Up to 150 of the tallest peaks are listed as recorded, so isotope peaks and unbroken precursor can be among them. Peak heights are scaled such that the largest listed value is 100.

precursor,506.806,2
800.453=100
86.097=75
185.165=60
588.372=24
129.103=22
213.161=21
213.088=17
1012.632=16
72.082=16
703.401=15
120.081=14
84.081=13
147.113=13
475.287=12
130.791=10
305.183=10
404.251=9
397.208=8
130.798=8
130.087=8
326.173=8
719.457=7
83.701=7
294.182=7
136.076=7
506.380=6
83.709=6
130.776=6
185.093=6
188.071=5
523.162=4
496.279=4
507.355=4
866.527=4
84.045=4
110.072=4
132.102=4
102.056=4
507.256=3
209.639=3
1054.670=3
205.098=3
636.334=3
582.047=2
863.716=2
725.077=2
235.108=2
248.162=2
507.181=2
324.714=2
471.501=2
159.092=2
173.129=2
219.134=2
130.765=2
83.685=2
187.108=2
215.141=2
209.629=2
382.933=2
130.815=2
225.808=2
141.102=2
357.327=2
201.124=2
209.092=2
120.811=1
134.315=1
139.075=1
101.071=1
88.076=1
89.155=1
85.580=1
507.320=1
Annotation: y_1 +K 147.11 | y_2 +T 248.16 | y_3 +G 305.18 | y_4 +V 404.25 | y_5 +A 475.29 | y_6 +I 588.37 | y_7 +D 703.40 | y_8 +P 800.45 | b_2 +IV 213.16 | y_1-H2O 129.10 | y_1-NH3 130.09 | a_2 185.17 | internal-PD-CO 185.09 | internal-PD 213.09 | internal-PDI 326.17 | internal-PDIA 397.21 | internal-PDIAV 496.28 | imm V 72.08 | imm K-NH3 84.08 | imm L/I 86.10
Sequence: IVPDIAVGTK (99%)
Formula: C46H81N11O14
Calculated mass: 1011.5964 Da
Bonds covered: 8 of 9
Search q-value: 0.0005
Organism: Homo sapiens
Stretches of unproven order: I1-V2

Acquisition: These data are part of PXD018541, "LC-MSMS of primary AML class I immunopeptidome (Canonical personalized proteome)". The sample was taken from Homo sapiens. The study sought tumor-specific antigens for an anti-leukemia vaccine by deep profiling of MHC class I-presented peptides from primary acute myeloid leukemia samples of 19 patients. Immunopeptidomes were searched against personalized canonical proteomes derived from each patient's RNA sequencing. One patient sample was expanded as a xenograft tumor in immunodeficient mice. The peptides under study were measured in the absence of a protease digestion step. Run on Q Exactive HF.